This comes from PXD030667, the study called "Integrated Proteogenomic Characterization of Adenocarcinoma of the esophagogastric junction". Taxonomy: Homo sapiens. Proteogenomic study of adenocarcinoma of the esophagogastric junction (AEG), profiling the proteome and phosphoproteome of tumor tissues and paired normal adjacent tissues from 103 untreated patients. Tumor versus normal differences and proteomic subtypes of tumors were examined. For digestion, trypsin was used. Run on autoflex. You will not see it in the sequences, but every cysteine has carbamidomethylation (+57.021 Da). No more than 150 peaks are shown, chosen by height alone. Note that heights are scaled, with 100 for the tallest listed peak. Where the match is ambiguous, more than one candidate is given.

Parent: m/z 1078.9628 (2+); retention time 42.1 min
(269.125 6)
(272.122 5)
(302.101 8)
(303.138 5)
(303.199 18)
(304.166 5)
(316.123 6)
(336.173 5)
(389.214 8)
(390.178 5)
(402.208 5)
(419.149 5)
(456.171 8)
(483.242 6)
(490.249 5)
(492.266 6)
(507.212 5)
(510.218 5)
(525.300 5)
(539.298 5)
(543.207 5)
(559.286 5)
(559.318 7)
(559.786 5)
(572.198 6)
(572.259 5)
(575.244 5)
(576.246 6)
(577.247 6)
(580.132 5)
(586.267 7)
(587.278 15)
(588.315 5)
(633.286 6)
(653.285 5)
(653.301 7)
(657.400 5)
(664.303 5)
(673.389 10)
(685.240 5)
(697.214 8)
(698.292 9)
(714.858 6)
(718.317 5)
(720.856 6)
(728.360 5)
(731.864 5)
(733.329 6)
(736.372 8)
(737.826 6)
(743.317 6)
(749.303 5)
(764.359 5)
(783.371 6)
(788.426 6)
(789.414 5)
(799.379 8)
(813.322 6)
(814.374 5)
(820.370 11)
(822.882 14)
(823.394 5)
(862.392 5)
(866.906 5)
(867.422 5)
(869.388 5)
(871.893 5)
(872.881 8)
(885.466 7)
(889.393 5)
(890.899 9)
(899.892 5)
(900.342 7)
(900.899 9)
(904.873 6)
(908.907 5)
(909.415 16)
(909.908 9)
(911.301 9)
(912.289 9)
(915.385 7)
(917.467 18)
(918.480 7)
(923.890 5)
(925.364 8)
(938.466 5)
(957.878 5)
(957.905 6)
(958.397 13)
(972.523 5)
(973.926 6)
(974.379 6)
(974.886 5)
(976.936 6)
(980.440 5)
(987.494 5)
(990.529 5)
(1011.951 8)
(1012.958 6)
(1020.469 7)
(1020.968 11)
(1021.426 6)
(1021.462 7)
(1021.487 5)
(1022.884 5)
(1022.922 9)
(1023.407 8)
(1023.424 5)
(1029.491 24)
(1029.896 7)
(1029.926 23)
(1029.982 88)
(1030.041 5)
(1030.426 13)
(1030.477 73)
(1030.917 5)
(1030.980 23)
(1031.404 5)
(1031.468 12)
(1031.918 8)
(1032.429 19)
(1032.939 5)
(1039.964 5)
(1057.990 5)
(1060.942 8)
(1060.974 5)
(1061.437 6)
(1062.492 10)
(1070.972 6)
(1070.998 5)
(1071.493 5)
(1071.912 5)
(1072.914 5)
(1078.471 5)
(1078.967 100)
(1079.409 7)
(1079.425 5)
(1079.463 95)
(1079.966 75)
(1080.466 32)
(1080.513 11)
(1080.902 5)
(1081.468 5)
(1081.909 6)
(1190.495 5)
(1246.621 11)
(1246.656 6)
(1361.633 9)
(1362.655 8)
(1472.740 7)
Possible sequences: {"LEGDS(ph)DVDSELEDRVDGVK": "near certain, 99%"}
PTMs: phosphorylation on S5
Molecular formula: C84H138N23O41P
Mass error: -2.2 ppm
Cleavages seen: 9 of 18
Protein match: Unconventional myosin-XVIIIa (MYO18A, Q92614)
Species: Homo sapiens
Order not fixed by the main ion series: L1-E2, G3-D4, S5-D6, S9-L11, R14-D16, G17-K19
Fragment annotation: 272.12 (internal VDG); 303.20 (y3); 673.39 (y6); 697.21 (b6); 698.29 (b7-H3PO4); 788.43 (y7); 813.32 (b8-H3PO4); 822.88 (y15-H3PO4²⁺); 871.89 (y15²⁺); 900.34 (b9-H3PO4); 908.91 (y17-H3PO4²⁺); 911.30 (b8); 917.47 (y8); 957.91 (y17²⁺); 1029.98 (precursor-H3PO4²⁺); 1030.48 (precursor-H3PO4²⁺ isotope); 1030.98 (precursor-H3PO4²⁺ 2nd isotope); 1078.97 (precursor²⁺); 1079.46 (precursor²⁺ isotope); 1079.97 (precursor²⁺ 2nd isotope); 1080.47 (precursor²⁺ 3rd isotope); 1246.62 (y11); 1361.63 (y12)